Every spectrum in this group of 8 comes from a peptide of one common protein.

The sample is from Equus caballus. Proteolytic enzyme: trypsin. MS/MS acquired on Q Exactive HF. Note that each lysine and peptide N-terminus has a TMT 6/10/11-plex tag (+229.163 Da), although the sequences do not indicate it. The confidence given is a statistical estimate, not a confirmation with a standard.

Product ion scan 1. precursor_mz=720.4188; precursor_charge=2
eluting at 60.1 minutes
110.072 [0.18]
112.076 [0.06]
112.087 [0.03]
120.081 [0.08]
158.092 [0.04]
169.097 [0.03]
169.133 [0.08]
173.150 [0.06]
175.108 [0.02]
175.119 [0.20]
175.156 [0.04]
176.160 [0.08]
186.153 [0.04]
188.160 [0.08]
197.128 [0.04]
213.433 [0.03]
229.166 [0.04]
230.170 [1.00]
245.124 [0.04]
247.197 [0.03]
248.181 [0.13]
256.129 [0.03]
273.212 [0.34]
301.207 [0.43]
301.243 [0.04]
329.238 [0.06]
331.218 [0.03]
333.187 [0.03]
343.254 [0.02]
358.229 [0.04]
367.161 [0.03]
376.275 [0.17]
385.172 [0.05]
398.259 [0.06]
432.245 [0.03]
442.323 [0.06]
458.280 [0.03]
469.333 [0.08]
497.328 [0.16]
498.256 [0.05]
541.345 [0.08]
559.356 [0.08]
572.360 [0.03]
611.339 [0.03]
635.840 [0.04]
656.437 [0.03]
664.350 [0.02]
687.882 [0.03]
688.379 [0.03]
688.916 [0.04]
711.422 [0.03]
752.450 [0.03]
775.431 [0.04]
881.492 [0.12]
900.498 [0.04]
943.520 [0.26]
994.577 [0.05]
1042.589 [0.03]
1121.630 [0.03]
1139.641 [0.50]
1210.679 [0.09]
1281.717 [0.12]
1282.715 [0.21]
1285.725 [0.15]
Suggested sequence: APVPASELLASR, 99%
Assignments:
ion	m/z
Imm-R-NH3	112.087
y1-NH3	158.092
int PA	169.097
int PV-CO	169.133
y1	175.119
int PV	197.128
cleaved tag	230.170
y2-NH3	245.124
int PAS	256.129
a1	273.212
b1	301.207
y3	333.187
int PASE	385.172
b2	398.259
a3	469.333
b3	497.328
int PASEL	498.256
y5-H2O	541.345
y5	559.356
int PASELL	611.339
parent-H2O(2+)	711.422
b6	752.450
y7	775.431
b7	881.492
y9	943.520
b8	994.577
y10	1042.589
y11-H2O	1121.630
y11	1139.641

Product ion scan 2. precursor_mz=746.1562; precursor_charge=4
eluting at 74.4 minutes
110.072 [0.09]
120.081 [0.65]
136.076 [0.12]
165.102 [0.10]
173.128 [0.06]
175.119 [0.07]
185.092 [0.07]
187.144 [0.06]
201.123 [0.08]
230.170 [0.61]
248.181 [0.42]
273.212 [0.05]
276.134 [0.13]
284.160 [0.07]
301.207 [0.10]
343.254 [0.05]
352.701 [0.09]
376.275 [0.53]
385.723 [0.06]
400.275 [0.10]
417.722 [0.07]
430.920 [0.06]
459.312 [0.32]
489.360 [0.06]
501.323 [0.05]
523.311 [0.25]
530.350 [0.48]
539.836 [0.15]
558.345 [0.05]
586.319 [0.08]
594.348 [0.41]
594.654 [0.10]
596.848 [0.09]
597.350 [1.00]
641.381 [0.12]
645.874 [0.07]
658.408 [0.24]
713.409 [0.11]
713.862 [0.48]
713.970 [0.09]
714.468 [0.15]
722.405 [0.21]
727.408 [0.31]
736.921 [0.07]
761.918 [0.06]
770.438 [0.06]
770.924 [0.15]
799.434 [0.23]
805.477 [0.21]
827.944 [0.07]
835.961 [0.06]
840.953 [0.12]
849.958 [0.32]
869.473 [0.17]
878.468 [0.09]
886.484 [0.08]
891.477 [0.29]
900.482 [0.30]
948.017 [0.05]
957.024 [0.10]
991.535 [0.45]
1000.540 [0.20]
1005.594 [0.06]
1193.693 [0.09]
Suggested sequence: AVTGYKDPYSGTTISLFQAM(ox)K, 99%
Assignments:
ion	m/z
Imm-F	120.081
Imm-Y	136.076
int VT-CO	173.128
int VT	201.123
cleaved tag	230.170
a1	273.212
int FQ	276.134
b1	301.207
y1	376.275
b2	400.275
y2-CH4SO	459.312
b3	501.323
y2	523.311
a4	530.350
b6(2+)	539.836
b4	558.345
y3	594.348
b7(2+)	597.350
b8(2+)	645.874
y4-CH4SO	658.408
y4	722.405
b9(2+)	727.408
b10-H2O(2+)	761.918
b10(2+)	770.924
b11(2+)	799.434
y5-CH4SO	805.477
b12-H2O(2+)	840.953
b12(2+)	849.958
y5	869.473
b13-H2O(2+)	891.477
b13(2+)	900.482
b14-H2O(2+)	948.017
b14(2+)	957.024
b15-H2O(2+)	991.535
b15(2+)	1000.540
y7-CH4SO	1005.594
b7	1193.693

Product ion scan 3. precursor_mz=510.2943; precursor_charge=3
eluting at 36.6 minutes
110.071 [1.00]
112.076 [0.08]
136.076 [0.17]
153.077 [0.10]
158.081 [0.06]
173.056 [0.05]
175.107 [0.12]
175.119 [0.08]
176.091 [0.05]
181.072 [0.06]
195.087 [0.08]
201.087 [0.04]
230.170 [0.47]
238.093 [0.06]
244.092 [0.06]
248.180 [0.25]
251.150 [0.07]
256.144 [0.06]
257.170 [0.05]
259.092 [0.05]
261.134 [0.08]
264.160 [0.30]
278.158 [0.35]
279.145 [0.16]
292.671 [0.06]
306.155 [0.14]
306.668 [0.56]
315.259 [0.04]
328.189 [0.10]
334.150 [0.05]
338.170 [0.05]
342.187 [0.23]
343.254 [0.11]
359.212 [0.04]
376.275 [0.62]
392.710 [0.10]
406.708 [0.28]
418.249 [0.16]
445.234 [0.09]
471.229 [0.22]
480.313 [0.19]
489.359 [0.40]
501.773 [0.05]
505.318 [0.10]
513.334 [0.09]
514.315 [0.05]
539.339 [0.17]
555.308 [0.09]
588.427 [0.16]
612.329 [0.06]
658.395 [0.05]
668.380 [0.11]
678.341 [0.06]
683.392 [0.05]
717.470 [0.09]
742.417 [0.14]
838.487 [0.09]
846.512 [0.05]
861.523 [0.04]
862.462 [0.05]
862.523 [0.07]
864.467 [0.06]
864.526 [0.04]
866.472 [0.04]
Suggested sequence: STHGAEEVLK, 99%
Assignments:
ion	m/z
Imm-H	110.071
int HG	195.087
int AE	201.087
cleaved tag	230.170
int EE	259.092
b3(2+)	278.158
b4(2+)	306.668
b5(2+)	342.187
y1	376.275
b6(2+)	406.708
b2	418.249
b7(2+)	471.229
y2	489.359
b3	555.308
y3	588.427
b4	612.329
y4	717.470
y5	846.512

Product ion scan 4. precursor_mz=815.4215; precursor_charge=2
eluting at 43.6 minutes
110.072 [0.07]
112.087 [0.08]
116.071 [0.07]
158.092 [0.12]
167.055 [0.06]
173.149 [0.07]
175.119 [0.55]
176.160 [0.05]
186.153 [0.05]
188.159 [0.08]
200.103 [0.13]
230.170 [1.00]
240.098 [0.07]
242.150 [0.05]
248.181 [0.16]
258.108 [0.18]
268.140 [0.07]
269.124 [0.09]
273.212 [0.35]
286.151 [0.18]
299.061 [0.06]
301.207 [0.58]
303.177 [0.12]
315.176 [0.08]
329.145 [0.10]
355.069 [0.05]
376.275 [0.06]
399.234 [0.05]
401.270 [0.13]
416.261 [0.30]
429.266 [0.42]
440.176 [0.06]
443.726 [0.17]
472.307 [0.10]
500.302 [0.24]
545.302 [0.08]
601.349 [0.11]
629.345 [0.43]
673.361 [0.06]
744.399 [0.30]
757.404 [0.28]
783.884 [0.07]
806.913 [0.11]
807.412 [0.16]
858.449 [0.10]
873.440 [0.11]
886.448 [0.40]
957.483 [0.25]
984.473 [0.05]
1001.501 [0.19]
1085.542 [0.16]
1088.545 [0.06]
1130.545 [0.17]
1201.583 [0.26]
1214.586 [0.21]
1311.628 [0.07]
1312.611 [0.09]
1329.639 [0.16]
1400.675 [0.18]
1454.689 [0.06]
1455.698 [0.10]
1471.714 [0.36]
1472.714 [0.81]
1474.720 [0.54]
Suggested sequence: AQAEQEAQELQR, 99%
Assignments:
ion	m/z
Imm-R-NH3	112.087
y1-NH3	158.092
y1	175.119
int QA	200.103
cleaved tag	230.170
int EQ-H2O	240.098
int LQ	242.150
int EQ	258.108
a1	273.212
y2-NH3	286.151
b1	301.207
y2	303.177
int QAE	329.145
y3-NH3	399.234
a2	401.270
y3	416.261
b2	429.266
a3	472.307
b3	500.302
y4	545.302
a4	601.349
b4	629.345
y5	673.361
y6	744.399
b5	757.404
parent-NH3(2+)	806.913
parent-NH3(2+) M+1	807.412
a6	858.449
y7	873.440
b6	886.448
b7	957.483
y8-NH3	984.473
y8	1001.501
b8	1085.542
y9	1130.545
y10	1201.583
b9	1214.586
y11-H2O	1311.628
y11-NH3	1312.611
y11	1329.639

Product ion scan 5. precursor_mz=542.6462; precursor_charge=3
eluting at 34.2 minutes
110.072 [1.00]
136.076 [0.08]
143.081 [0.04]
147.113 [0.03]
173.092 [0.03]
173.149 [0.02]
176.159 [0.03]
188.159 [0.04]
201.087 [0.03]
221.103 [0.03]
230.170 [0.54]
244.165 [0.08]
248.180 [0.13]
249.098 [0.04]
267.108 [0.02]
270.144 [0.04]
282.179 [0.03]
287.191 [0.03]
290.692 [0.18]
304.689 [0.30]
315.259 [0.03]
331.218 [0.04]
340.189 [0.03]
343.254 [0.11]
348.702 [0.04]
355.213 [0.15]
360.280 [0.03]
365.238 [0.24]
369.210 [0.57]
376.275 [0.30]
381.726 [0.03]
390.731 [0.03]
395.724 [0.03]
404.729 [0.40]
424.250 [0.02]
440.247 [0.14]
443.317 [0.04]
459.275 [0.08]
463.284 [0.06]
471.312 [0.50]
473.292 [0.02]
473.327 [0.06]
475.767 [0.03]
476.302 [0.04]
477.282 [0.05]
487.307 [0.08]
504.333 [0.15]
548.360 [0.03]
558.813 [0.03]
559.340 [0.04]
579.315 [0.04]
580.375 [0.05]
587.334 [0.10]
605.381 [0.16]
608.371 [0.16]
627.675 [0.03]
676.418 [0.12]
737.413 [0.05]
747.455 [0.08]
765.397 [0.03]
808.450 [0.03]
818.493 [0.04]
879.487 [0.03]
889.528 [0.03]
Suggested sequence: LQHEAAAATQK, 99%
Assignments:
ion	m/z
Imm-H	110.072
int AA	143.081
int AT	173.092
int EA	201.087
cleaved tag	230.170
int HE-H2O	249.098
int HE	267.108
b3(2+)	304.689
a1	315.259
b1	343.254
b4(2+)	369.210
y1	376.275
b5-H2O(2+)	395.724
b5(2+)	404.729
b6(2+)	440.247
a2	443.317
b2	471.312
b7(2+)	475.767
y2-NH3	487.307
y2	504.333
a3	580.375
y3	605.381
b3	608.371
y4	676.418
b4	737.413
y5	747.455
b5	808.450
y6	818.493
b6	879.487
y7	889.528

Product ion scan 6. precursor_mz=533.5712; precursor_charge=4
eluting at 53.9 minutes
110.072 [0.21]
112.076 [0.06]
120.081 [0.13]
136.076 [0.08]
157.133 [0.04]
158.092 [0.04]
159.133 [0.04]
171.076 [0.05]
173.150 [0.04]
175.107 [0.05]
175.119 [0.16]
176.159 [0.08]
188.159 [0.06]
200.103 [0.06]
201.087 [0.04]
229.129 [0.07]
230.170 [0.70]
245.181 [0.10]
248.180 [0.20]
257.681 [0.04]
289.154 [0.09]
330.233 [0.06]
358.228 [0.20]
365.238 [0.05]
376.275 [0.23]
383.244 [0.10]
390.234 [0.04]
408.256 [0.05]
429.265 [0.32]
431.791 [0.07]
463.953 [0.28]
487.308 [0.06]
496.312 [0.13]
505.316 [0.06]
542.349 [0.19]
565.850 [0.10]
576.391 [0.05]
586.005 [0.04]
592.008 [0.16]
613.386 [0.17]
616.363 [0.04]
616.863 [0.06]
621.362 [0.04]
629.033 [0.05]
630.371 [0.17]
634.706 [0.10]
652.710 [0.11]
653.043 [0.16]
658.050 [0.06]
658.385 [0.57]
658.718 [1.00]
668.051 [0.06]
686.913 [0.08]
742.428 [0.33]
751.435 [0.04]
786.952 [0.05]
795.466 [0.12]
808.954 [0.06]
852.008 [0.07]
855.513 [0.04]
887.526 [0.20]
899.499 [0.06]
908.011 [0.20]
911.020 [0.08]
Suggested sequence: QAIAELEREKEK, 99%
Assignments:
ion	m/z
cleaved tag	230.170
a1	330.233
b1	358.228
y1	376.275
y5(3+)	383.244
b2	429.265
y3(2+)	431.791
y7(3+)	463.953
y2-H2O	487.308
y4(2+)	496.312
y2	505.316
b3	542.349
y5-NH3(2+)	565.850
b11(3+)	586.005
b4	613.386
y6-NH3(2+)	630.371
y7-NH3(2+)	686.913
b5	742.428
y8-NH3(2+)	751.435
y9-NH3(2+)	786.952
y9(2+)	795.466
y10(2+)	852.008
b6	855.513
y11(2+)	887.526

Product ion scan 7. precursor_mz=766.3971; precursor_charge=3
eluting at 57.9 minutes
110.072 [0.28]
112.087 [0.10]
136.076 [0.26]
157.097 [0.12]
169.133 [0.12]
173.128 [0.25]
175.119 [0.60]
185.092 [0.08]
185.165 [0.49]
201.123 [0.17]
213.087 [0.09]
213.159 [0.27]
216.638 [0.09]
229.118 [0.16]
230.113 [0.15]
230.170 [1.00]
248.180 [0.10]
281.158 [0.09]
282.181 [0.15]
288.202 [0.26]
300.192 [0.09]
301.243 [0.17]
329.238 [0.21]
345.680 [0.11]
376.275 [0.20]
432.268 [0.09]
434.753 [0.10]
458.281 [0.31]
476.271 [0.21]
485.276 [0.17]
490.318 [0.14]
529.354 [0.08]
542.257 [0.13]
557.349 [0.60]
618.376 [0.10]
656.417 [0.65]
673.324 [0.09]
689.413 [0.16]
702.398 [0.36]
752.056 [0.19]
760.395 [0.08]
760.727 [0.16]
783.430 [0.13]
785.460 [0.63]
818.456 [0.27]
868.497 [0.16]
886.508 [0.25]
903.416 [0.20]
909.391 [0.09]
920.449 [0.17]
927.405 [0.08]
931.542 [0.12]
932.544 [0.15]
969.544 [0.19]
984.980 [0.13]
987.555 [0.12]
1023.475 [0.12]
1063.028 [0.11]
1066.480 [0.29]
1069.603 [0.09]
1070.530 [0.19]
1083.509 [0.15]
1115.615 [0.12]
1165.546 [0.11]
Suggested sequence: VEVVETTQVYTEEETRR, 99%
Assignments:
ion	m/z
Imm-R-NH3	112.087
Imm-Y	136.076
y1	175.119
int EV-CO	201.123
y3(2+)	216.638
int EV	229.118
int TQ	230.113
cleaved tag	230.170
y4(2+)	281.158
a1	301.243
b1	329.238
y5(2+)	345.680
y3	432.268
b2	458.281
a3	529.354
y8(2+)	542.257
b3	557.349
b4	656.417
y5-NH3	673.324
parent-H2O(3+)	760.395
parent-NH3(3+)	760.727
b5	785.460
b6-H2O	868.497
b6	886.508
y7-NH3	903.416
y7	920.449
b7-H2O	969.544
y16(2+)	984.980
b7	987.555
y8-NH3	1066.480
y8	1083.509
b8	1115.615
y9-NH3	1165.546

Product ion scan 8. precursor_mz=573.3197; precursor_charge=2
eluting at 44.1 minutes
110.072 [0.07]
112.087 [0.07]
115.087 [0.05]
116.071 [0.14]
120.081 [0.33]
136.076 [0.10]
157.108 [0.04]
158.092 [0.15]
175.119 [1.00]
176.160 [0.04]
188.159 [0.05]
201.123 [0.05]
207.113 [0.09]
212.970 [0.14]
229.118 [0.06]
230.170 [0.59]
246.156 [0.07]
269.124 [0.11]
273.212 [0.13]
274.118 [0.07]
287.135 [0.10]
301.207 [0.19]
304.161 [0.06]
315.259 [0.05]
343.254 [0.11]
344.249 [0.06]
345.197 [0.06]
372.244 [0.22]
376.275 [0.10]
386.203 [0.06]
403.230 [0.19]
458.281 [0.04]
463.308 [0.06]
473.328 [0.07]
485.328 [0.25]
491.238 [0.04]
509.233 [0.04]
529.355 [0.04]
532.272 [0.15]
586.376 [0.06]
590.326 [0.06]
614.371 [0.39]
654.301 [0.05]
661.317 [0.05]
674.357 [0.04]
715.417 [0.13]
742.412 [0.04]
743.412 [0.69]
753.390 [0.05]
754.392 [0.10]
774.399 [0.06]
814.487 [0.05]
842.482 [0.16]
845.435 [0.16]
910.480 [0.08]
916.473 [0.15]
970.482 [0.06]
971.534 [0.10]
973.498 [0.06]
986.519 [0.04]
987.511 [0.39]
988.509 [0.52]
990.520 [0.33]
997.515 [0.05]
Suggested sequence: AALEEVER, 99%
Assignments:
ion	m/z
Imm-R-NH3	112.087
y1-H2O	157.108
y1-NH3	158.092
y1	175.119
int EV-CO	201.123
int EV	229.118
cleaved tag	230.170
a1	273.212
y2-NH3	287.135
b1	301.207
y2	304.161
a2	344.249
b2	372.244
y3-NH3	386.203
y3	403.230
b3	485.328
y4	532.272
a4	586.376
b4	614.371
y5	661.317
a5	715.417
b5	743.412
y6	774.399
a6	814.487
b6	842.482
y7	845.435

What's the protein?
Plectin (PLEC, A0A9L0RSR0).